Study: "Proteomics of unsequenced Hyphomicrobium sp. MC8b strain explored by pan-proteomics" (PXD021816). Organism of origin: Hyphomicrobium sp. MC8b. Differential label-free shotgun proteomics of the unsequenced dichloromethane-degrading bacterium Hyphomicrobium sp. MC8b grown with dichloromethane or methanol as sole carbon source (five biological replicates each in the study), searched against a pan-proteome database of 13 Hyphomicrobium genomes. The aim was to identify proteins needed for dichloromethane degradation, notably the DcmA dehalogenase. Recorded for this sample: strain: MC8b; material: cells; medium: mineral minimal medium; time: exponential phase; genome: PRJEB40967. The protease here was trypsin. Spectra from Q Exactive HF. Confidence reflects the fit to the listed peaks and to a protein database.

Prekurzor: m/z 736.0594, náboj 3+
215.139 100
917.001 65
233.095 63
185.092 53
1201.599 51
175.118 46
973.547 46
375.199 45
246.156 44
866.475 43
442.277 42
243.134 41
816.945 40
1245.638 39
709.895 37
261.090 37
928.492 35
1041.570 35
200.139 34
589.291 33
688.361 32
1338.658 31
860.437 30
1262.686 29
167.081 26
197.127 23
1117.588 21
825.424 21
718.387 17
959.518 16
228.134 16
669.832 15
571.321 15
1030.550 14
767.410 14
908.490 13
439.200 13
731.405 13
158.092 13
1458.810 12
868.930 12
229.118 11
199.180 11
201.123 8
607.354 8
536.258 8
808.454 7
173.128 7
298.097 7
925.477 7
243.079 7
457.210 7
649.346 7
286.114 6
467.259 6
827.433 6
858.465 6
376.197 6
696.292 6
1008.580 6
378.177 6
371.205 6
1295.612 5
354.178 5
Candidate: EMLTVVDRPVLQHVVDEAR (prob. 0.99)
Modifications: none
Theoretical neutral mass: 2205.1576 Da
Precursor error: -0.6 ppm
Bond coverage: 13 of 18
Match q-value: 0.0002
Observed mass: 2205.156 Da
Annotated peaks: {"215.139": "internal LT", "917.001": "y16++", "233.095": "a2", "175.118": "y1", "973.547": "y17++", "375.199": "y3", "246.156": "y2", "866.475": "y15++", "816.945": "y14++", "709.895": "y12++", "261.090": "b2", "589.291": "y5", "688.361": "y6", "1262.686": "y11", "197.127": "internal PV", "825.424": "y7", "1030.550": "y18-NH3++", "767.410": "y13++", "908.490": "y16-NH3++", "158.092": "y1-NH3", "201.123": "internal TV", "173.128": "internal TV-CO", "243.079": "b2-H2O", "457.210": "b4-H2O", "371.205": "internal VDR"}